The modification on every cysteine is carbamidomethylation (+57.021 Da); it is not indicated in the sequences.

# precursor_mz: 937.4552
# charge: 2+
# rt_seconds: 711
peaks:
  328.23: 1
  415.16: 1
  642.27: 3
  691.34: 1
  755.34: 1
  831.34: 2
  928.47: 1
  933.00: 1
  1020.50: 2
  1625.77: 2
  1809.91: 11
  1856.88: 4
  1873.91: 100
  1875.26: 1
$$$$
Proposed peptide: TM[Oxidation]GHAGAIVGGSDDTAAAKK - possible
Observed mass: 1872.896 Da
Assigned peaks: 1873.91: prec, 642.27: b7, 1020.50: y11, 755.34: b8, 928.47: prec-H2O(2+)

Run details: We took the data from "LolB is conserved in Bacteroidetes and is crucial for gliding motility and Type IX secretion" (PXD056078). The biological source of the sample is Flavobacterium johnsoniae. The peptides result from digestion with trypsin. Tandem mass spectra were obtained on timsTOF Pro.